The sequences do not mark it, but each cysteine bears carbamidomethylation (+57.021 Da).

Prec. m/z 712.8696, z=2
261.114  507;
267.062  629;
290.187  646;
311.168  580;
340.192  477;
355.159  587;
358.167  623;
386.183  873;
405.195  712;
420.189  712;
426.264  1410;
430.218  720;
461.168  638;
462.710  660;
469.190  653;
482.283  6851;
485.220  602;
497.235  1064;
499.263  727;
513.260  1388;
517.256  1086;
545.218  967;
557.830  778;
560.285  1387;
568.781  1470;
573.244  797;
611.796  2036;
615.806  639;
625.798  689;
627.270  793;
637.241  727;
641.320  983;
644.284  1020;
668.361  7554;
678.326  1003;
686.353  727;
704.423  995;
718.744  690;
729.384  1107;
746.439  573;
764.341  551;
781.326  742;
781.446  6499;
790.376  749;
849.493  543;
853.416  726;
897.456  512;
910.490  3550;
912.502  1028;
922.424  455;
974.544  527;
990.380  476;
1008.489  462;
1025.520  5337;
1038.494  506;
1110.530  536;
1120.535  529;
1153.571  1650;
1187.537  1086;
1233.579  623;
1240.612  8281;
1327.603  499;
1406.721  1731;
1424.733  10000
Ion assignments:
m/z 482.283: y4
m/z 668.361: y5 +W
m/z 781.446: y6 +L
m/z 910.490: y7 +E
m/z 1025.520: y8 +D
m/z 513.260: y8^2+
m/z 1153.571: y9 +Q
m/z 1240.612: y10 +S
m/z 644.284: b6
m/z 1008.489: y8-NH3
m/z 568.781: y9-NH3^2+
m/z 611.796: y10-H2O^2+
m/z 497.235: b5-H2O
m/z 627.270: b6-NH3
m/z 1233.579: b11-NH3
m/z 1424.733: prec
Likeliest peptide: ALSQDELWGLHR, probability 0.99
PTMs: none
Elemental formula: C63H97N19O19
Precursor error: +2.7 ppm
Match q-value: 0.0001
Species: Homo sapiens

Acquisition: Material from Homo sapiens was analysed. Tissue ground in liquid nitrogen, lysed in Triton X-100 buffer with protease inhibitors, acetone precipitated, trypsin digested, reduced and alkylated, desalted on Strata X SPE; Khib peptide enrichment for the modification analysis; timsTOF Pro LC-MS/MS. Peptides were produced with trypsin as the protease. Instrument | timsTOF Pro. Where isotope peaks gave a fragment's charge, it was converted to its singly charged m/z.